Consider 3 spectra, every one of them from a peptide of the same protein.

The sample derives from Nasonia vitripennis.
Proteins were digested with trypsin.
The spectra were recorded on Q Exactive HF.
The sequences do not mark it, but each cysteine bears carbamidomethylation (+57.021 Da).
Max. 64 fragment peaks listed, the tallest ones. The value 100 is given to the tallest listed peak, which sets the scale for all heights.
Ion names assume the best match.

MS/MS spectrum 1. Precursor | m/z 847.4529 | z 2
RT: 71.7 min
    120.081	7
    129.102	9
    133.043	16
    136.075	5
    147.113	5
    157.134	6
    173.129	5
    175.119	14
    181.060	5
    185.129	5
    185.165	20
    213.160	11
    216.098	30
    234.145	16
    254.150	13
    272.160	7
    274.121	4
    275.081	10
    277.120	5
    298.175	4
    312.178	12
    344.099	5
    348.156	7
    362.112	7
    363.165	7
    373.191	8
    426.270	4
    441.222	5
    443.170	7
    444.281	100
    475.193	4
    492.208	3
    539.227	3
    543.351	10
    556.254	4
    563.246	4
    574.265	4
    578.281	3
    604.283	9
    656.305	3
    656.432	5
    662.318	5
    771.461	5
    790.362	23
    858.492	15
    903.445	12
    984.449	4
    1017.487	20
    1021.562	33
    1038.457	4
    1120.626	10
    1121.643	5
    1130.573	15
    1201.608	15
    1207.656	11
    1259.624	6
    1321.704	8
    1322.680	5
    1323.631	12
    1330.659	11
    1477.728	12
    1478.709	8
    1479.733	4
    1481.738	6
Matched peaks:
y1 +K	147.113
y2 +S	234.145
y4 +PL	444.281
y5 +V	543.351
y6 +I	656.432
y7 +D	771.461
y8 +S	858.492
y9 +Y	1021.562
y10 +V	1120.626
y11 +S	1207.656
y12 +N	1321.704
y13 +C	1481.738
b2 +VL	213.160
b3 +C	373.191
b5 +NS	574.265
b9	1038.457
y1-H2O	129.102
y4-H2O	426.270
b5-H2O	556.254
b6-NH3	656.305
a2	185.165
int. LC	274.121
int. CN	275.081
int. PLS	298.175
int. CNS-H2O	344.099
int. CNS	362.112
immonium C(cam)	133.043
immonium Y	136.075
First choice: VLCNSVYSDIVPLSK [0.90]
Apparently also in the isolation window: SQFEALNIWYEHR [z=2] - y1 175.119, b2 216.098, y2 312.178, b3 363.165, y3 441.222, b4 492.208, b5 563.246, y4 604.283, y5 790.362, y6 903.445, y7 1017.487, y8 1130.573, y9 1201.608, y10 1330.659, y11 1477.728

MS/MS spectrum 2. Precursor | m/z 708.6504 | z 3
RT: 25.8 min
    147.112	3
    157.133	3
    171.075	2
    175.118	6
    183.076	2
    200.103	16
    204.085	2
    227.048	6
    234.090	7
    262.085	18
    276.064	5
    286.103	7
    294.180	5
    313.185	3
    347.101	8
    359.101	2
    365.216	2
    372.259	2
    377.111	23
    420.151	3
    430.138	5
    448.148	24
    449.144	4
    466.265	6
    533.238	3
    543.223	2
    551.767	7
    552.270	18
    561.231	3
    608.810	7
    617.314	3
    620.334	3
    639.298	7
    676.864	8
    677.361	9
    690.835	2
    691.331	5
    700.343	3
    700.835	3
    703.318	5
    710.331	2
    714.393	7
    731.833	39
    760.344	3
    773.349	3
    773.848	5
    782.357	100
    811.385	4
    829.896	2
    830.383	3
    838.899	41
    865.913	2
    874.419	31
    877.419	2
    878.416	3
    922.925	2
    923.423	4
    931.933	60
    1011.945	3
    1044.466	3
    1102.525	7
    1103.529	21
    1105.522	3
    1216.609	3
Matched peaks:
y1 +R	175.118
y7	714.393
y11^2+	639.298
y12^2+ +Q	703.318
y13^2+ +G	731.833
y14^2+ +T	782.357
y15^2+ +I	838.899
y16^2+ +A	874.419
y17^2+ +D	931.933
y18^2+ +C	1011.945
b2 +TC	262.085
b3 +D	377.111
b4 +A	448.148
b5 +I	561.231
y14-H2O^2+	773.349
y14-NH3^2+	773.848
y15-H2O^2+	829.896
y15-NH3^2+	830.383
y17-H2O^2+	922.925
y17-NH3^2+	923.423
b3-H2O	359.101
b4-H2O	430.138
b5-H2O	543.223
a2	234.090
a4	420.151
a5	533.238
int. CD	276.064
int. CDA	347.101
First choice: TCDAITGQCSCRPGVTGQR [0.99]

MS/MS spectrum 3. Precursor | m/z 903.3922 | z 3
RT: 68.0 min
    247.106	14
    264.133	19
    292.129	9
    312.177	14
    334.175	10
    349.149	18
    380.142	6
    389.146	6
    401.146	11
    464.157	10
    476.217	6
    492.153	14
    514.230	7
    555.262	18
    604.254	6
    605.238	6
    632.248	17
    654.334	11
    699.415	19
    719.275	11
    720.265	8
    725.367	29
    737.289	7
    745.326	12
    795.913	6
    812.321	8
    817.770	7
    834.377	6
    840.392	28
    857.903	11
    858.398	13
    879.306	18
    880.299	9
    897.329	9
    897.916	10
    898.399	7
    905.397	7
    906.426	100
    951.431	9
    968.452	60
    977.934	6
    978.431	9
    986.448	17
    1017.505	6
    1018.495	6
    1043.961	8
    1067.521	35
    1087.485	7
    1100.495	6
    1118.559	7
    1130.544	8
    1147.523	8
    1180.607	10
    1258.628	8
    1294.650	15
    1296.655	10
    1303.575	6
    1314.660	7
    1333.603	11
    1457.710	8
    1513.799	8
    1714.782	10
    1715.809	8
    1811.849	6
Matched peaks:
y2 +HR	312.177
y4 +NE	555.262
y5 +V	654.334
y6 +A	725.367
y7 +D	840.392
y8 +Q	968.452
y9 +V	1067.521
y10 +L	1180.607
y11 +N	1294.650
y12 +Y	1457.710
y14 +PC	1714.782
y14^2+	857.903
y15 +P	1811.849
y15^2+	906.426
y16^2+ +C	986.448
y17^2+ +D	1043.961
y18^2+ +I	1100.495
b2 +QY	292.129
b3 +G	349.149
b6 +CID	737.289
b7 +C	897.329
y8-NH3	951.431
y8-NH3^2+	476.217
y15-NH3^2+	897.916
y16-NH3^2+	977.934
b4-NH3	492.153
b5-H2O	604.254
b5-NH3	605.238
b6-H2O	719.275
b6-NH3	720.265
b7-H2O	879.306
b7-NH3	880.299
a2	264.133
int. CID	389.146
int. PPCYN	632.248
y14^2+ 13C	858.398
y16-NH3^2+ 13C	978.431
First choice: QYGCIDCPPCYNLVQDAVNEHR [0.99]

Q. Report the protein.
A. Laminin subunit gamma-1 (A0A7M7G9M7).